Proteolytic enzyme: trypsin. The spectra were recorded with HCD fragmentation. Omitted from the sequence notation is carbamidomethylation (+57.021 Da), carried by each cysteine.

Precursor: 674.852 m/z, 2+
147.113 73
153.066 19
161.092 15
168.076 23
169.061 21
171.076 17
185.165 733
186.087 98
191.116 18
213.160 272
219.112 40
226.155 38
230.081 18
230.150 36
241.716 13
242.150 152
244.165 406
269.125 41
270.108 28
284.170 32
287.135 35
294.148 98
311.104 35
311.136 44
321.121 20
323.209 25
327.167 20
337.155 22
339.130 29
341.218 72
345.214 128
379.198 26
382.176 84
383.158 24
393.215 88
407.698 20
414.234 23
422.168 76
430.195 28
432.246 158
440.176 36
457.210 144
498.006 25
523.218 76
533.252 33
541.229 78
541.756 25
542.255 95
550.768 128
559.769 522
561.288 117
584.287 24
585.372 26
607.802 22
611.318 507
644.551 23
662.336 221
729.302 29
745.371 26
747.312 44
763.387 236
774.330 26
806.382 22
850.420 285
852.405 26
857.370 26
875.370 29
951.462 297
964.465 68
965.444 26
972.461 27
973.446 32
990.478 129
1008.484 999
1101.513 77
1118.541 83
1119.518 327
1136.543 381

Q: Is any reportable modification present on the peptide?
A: No, there is none to report.

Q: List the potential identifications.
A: VLQGTSTTESTPK
Match probability: 0.99

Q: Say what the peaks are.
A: 147.113 y1, 185.165 a2, 186.087 int(QG), 213.160 b2, 226.155 y2-H2O, 242.150 int(LQ), 244.165 y2, 269.125 int(QGT-H2O), 287.135 int(QGT), 323.209 b3-H2O, 341.218 b3, 345.214 y3, 414.234 y4-H2O, 432.246 y4, 559.769 y11-H2O²⁺, 561.288 y5, 662.336 y6, 745.371 y7-H2O, 763.387 y7, 850.420 y8, 951.462 y9, 990.478 y10-H2O, 1008.484 y10, 1118.541 y11-H2O, 1119.518 y11-NH3, 1136.543 y11

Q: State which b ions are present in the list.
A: b2 and b3.

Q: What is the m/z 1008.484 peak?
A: At m/z 1008.484 the ion is y10, which denotes the last 10 residues (GTSTTESTPK), charge 1+.